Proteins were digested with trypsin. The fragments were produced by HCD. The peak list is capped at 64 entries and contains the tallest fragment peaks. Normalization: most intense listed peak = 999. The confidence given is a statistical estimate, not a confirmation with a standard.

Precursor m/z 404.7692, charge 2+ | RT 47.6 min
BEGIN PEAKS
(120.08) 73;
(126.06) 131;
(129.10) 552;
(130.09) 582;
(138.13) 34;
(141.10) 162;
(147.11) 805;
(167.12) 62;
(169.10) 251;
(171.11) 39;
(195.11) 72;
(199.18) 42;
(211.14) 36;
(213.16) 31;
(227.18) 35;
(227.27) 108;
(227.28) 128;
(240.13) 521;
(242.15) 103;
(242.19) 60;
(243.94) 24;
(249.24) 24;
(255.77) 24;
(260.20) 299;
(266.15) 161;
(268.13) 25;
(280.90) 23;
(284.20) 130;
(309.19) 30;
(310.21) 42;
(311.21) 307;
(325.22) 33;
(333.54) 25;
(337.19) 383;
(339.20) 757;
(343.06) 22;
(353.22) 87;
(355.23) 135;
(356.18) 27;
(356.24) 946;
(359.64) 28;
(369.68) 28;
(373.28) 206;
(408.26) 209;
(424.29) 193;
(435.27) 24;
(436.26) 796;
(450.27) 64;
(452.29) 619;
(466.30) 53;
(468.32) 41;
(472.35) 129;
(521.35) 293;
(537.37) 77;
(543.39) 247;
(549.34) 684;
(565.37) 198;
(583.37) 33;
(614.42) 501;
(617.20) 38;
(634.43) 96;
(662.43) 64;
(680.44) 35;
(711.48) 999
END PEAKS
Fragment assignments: 129.10 y1-H2O, 130.09 y1-NH3, 141.10 PA-CO internal, 147.11 y1, 167.12 a2, 169.10 PA internal, 171.11 AV internal, 195.11 b2, 199.18 LL-CO internal, 213.16 VL internal, 227.18 LL internal, 240.13 PAA internal, 242.15 AAV internal, 242.19 y2-H2O, 260.20 y2, 266.15 b3, 284.20 AVL internal, 309.19 a4, 337.19 b4, 339.20 PAAV internal, 355.23 AAVL internal, 356.24 y7(2+), 373.28 y3, 408.26 a5, 436.26 b5, 452.29 PAAVL internal, 472.35 y4, 521.35 a6, 543.39 y5, 549.34 b6, 565.37 PAAVLL internal, 614.42 y6, 634.43 a7, 662.43 b7, 711.48 y7
Putative IDs:
1) PPAAVLLK 99%
Molecular formula: C39H69N9O9 | Monoisotopic mass: 807.5218 Da | Cleavages seen: 7 of 7 | Measured neutral mass: 807.524 Da